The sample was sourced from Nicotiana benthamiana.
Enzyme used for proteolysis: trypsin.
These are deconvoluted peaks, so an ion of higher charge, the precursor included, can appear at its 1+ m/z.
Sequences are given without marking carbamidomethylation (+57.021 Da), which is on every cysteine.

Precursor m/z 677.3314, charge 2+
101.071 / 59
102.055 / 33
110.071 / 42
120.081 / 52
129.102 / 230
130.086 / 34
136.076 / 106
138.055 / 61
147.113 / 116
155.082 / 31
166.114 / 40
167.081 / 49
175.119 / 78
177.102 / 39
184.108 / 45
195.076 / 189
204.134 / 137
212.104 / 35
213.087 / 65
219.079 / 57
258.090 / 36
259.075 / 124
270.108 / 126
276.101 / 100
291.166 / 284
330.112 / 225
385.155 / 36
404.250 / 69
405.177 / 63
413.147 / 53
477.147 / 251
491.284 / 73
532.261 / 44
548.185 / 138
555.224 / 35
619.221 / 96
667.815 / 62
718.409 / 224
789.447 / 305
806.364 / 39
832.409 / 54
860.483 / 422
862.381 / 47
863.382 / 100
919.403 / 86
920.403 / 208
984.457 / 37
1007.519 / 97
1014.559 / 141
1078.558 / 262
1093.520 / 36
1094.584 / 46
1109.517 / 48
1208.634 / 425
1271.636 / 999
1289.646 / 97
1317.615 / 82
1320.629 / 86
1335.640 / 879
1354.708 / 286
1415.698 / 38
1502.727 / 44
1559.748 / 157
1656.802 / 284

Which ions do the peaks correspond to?
- 147.113: y1+ +K
- 204.134: y2+ +G
- 291.166: y3+ +S
- 404.250: y4+ +L
- 491.284: y5+ +S
- 718.409: y7+ +IN
- 789.447: y8+ +A
- 860.483: y9+ +A
- 1007.519: y10+ +M(ox)
- 1078.558: y11+ +A
- 276.101: b2+ +QM(ox)
- 863.382: b8+
- 129.102: y1-H2O+
- 130.086: y1-NH3+
- 1014.559: y11-CH4SO+
- 212.104: b2-CH4SO+
- 258.090: b2-H2O+
- 259.075: b2-NH3+
- 330.112: b3-NH3+
- 477.147: b4-NH3+
- 548.185: b5-NH3+
- 619.221: b6-NH3+
- 101.071: a1+

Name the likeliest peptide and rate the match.
* QM(ox)AM(ox)AAINSLSGK, firm, 99%

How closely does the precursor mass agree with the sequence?
The error is +4.0 ppm relative to the theoretical m/z of 677.3287.

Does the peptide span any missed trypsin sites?
Missed cleavages: none.